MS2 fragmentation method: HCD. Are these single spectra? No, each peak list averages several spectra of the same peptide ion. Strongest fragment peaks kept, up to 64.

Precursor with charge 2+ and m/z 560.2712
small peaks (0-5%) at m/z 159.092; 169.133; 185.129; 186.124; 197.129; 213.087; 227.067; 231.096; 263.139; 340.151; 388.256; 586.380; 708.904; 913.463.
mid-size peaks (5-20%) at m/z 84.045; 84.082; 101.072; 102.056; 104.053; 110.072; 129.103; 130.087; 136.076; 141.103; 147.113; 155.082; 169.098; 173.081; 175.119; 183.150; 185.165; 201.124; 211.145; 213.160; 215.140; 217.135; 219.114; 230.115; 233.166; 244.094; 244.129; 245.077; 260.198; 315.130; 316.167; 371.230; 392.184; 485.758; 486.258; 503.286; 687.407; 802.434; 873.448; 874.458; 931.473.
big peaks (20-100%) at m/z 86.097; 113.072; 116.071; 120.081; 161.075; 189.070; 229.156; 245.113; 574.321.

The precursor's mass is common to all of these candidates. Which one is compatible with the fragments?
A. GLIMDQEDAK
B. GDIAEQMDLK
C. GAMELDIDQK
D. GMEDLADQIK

Pick D, GMEDLADQIK. Compare the matched b and y ions: 1 for A, 2 for B, 2 for C and 9 for D.

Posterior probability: 0.99
Explained peaks: L/I immonium at 86.097; a2 at 161.075; b2 at 189.070; y5 at 574.321; y4-NH3 at 486.258; y7 at 802.434; y8 at 931.473; E immonium at 102.056; y1 at 147.113; y4 at 503.286; y1-H2O at 129.103; y6 at 687.407; M immonium at 104.053; Q immonium at 101.072; E-H2O immonium at 84.045; K-NH3 immonium at 84.082; y1-NH3 at 130.087; int. ADQ at 315.130; y2 at 260.198; y3-NH3 at 371.230; y3 at 388.256; y8-H2O at 913.463